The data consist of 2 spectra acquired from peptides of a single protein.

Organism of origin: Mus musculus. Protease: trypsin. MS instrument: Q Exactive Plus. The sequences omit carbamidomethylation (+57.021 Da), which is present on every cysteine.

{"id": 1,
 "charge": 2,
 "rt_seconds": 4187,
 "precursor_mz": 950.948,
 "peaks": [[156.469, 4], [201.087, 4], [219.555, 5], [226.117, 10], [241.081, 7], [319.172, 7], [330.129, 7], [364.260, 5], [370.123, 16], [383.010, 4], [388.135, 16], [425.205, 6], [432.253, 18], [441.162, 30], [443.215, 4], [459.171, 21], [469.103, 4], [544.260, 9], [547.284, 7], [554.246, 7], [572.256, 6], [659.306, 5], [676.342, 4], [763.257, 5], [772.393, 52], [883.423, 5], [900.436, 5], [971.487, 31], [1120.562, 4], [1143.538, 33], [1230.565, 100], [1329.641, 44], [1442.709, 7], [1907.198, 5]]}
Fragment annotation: y3 +GSR at 319.172, y4 +L at 432.253, y5 +D at 547.284, y7 +PQ at 772.393, y9 +AQ at 971.487, y11 +GD at 1143.538, y12 +S at 1230.565, y13 +V at 1329.641, y14 +L at 1442.709, b3 +EEE at 388.135, b4 +A at 459.171, b5 +L at 572.256, y8-NH3 at 883.423, b2-H2O at 241.081, b3-H2O at 370.123, b4-H2O at 441.162, b5-H2O at 554.246, a5 at 544.260, int. EA at 201.087, int. QP at 226.117, int. EEA at 330.129, int. EEAL at 443.215
Likeliest peptide: EEEALVSGDAQPQDLGSR [0.99]

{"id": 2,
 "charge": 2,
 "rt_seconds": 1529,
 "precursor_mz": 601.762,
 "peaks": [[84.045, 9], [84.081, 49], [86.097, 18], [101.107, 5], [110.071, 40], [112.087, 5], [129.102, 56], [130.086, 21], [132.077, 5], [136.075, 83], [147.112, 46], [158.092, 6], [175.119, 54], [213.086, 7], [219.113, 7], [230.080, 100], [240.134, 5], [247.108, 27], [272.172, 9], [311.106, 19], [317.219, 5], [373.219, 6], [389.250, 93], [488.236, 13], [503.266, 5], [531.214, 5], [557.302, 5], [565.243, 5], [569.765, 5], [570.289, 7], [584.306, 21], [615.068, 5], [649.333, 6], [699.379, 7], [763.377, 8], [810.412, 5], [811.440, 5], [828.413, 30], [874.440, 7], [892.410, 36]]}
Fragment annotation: y1 +K at 147.112, y3 +AV at 317.219, y6 +GM[Oxidation]Q at 649.333, y7 +N at 763.377, y8 +E at 892.410, b2 +YM[Oxidation] at 311.106, y1-H2O at 129.102, y1-NH3 at 130.086, y7-CH4SO at 699.379, b2-CH4SO at 247.108, prec-CH4SO^2+ at 569.765, immonium E-H2O at 84.045, immonium K-NH3 at 84.081, immonium K at 101.107, immonium Y at 136.075
Likeliest peptide: YM[Oxidation]ENGM[Oxidation]QAVK [0.99]

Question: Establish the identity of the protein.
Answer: E3 SUMO-protein ligase CBX4 (Cbx4, O55187).

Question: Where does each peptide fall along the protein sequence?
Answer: YMENGMQAVK (269-278), EEEALVSGDAQPQDLGSR (330-347).

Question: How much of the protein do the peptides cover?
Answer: 5% (28 of 551 residues).